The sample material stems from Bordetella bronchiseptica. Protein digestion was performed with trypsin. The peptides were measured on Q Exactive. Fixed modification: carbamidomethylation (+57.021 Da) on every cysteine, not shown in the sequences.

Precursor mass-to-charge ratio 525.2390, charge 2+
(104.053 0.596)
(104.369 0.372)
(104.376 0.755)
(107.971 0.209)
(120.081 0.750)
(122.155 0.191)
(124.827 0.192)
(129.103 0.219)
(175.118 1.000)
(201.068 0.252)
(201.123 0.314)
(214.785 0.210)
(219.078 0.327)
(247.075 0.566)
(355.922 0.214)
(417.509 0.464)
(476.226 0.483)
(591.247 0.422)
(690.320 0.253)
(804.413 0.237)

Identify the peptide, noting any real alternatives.
MDLVDWDR (confidence 0.99)

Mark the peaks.
y1 = 175.12; y3 = 476.23; y4 = 591.25; y5 = 690.32; b2 = 247.08; a2 = 219.08; imm. M = 104.05

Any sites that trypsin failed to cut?
Missed sites: 0.

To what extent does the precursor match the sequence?
By calculation the m/z is 525.2397, which means an error of -1.3 ppm.

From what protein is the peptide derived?
sulfate adenylyltransferase (cysN, A0ABR4R9N5), residues 162 to 169.

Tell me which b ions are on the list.
b2.